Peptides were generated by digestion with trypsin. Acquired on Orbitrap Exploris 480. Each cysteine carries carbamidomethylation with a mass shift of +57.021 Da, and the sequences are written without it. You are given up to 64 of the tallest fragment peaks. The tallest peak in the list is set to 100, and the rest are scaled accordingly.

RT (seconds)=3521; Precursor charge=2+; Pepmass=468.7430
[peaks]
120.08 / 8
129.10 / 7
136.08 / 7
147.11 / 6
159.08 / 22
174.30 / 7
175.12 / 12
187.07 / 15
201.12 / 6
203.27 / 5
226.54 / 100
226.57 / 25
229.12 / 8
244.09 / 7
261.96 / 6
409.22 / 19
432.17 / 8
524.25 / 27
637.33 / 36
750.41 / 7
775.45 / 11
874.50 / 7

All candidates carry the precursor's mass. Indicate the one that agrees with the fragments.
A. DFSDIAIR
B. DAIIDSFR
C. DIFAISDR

Choice B, DAIIDSFR.

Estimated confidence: secure
Marked peaks: 120.08 = Imm-F, 159.08 = a_2, 175.12 = y_1, 187.07 = b_2, 201.12 = int ID-CO, 229.12 = int ID, 409.22 = y_3, 524.25 = y_4, 637.33 = y_5, 750.41 = y_6